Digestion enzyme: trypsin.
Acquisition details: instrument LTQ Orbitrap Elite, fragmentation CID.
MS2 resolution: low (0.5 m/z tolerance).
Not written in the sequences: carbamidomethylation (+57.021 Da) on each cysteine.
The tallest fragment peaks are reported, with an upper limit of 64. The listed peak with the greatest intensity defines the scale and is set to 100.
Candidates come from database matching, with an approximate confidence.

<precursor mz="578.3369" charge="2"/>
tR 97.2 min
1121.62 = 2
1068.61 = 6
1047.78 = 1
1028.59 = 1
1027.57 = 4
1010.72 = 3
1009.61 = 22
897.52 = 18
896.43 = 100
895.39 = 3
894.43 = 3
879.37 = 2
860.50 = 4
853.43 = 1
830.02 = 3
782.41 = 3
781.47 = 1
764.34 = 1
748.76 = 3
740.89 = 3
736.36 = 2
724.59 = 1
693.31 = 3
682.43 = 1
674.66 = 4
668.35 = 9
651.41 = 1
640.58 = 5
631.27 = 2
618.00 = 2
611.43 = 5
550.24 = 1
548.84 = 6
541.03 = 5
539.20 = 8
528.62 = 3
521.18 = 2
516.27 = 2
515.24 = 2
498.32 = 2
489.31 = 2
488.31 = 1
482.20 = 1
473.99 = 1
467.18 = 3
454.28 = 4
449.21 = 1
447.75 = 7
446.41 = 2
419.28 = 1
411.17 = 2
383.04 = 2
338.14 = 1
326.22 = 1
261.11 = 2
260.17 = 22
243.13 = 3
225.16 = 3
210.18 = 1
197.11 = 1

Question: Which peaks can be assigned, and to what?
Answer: 260.17: y2+ +LK; 668.35: y5+ +HRD; 894.43: y7+ +II; 447.75: y7++; 896.43: b7+; 1009.61: b8+ +L; 243.13: y2-NH3+; 879.37: b7-NH3+; 897.52: b7+ iso1; 1010.72: b8+ iso1

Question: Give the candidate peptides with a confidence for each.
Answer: NFIIHRDLK, 99%

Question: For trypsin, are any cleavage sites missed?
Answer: Cleavage was missed after R6, for a total of 1.

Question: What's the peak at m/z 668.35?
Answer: The signal at m/z 668.35 is annotated y5+: the last 5 residues (HRDLK), charge 1+.